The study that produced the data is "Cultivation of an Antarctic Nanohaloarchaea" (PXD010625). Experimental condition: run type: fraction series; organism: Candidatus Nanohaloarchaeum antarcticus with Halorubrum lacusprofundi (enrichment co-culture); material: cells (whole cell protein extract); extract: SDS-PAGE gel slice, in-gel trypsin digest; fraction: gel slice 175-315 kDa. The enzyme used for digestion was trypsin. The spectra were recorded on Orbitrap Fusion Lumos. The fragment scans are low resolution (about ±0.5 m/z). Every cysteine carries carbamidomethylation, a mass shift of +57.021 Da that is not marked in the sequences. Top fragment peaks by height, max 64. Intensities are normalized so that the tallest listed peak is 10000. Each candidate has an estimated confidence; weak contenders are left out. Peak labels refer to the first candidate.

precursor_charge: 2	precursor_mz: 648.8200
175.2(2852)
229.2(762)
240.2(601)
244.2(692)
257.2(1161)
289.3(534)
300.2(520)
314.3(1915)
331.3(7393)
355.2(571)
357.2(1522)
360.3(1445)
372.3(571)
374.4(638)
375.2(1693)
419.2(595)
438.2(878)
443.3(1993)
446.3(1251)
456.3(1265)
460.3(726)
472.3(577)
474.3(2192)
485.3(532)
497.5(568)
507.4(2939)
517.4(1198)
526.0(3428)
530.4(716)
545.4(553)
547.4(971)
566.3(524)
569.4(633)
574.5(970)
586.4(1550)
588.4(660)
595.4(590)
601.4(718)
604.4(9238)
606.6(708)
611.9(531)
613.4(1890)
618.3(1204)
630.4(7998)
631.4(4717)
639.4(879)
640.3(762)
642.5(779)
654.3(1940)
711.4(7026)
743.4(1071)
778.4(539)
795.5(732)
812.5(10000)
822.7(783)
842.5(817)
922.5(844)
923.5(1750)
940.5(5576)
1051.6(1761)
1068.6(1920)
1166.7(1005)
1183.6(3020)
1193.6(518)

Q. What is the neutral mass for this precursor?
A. The neutral mass is 1295.625 Da, from (m/z − 1.00728) × 2.

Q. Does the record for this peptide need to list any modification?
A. None to report.

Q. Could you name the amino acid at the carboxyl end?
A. Arginine, R.

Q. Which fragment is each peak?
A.
175.2 → y1+ +R
289.3 → y2+ +N
360.3 → y3+ +A
507.4 → y4+ +F
654.3 → y5+ +F
711.4 → y6+ +G
812.5 → y7+ +T
940.5 → y8+ +Q
1068.6 → y9+ +Q
1183.6 → y10+ +D
229.2 → b2+ +ID
357.2 → b3+ +Q
485.3 → b4+ +Q
586.4 → b5+ +T
795.5 → y7-NH3+
922.5 → y8-H2O+
923.5 → y8-NH3+
1051.6 → y9-NH3+
526.0 → y9-H2O++
1166.7 → y10-NH3+
569.4 → b5-NH3+

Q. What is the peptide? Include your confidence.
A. IDQQTGFFANR [confident, 99%]

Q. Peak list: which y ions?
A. y1, y2, y3, y4, y5, y6, y7, y8, y9 and y10.